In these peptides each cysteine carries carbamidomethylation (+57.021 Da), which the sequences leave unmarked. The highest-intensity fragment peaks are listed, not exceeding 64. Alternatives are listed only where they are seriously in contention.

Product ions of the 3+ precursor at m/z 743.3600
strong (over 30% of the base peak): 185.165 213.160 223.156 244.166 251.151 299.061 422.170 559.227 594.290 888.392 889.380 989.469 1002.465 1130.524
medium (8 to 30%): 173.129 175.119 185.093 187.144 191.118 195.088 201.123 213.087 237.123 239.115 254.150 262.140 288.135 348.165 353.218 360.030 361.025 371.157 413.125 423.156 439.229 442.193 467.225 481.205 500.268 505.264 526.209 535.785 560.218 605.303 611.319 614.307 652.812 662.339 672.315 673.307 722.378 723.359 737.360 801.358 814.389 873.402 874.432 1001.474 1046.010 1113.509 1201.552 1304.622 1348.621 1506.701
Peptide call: HLDDLKGTFAQ(deam)LSELHCDK (prob. 0.99)
Mods: deamidation on Q11
Elemental formula: C96H150N26O33S
Monoisotopic mass: 2227.0579 Da
Precursor mass error: +0.1 ppm
Share of listed intensity explained: 54%
Bond coverage: 15 of 18
Observed mass: 2227.058 Da
Residues whose order the peaks leave open: G7-T8, D18-K19
Labelled peaks: int(LS-28) = 173.129, int(LS) = 201.123, a2 = 223.156, b2 = 251.151, y2 = 262.140, b3-18 = 348.165, int(HCD) = 413.125, y3 = 422.170, int(SELH) = 467.225, b4 = 481.205, b9-18(2+) = 505.264, int(LHCD) = 526.209, y4 = 559.227, b5 = 594.290, b11-18(2+) = 605.303, b11(2+) = 614.307, b12-17(2+) = 662.339, y5 = 672.315, b6 = 722.378, precursor-18(3+) = 737.360, y6 = 801.358, y15(2+) = 874.432, y7 = 888.392, y17(2+) = 989.469, y8 = 1001.474, y18(2+) = 1046.010, y9 = 1130.524, y10 = 1201.552, y11 = 1348.621, y13 = 1506.701

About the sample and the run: Taxon: Homo sapiens. The erythroleukemia cell lines K562 and UT7 were analysed alongside, and each sample was split into SCX fractions. Cultured erythroid cells from cord blood progenitors sampled over days of differentiation; protein digestion with strong cation exchange fractionation into 4 fractions; LC-MS/MS on Q Exactive, label-free quantification. The sample: material: cord blood-derived erythroid cells; fraction: SCX fraction 4; method: Q Exactive, label-free. The peptides result from digestion with trypsin. Tandem mass spectra were obtained by HCD.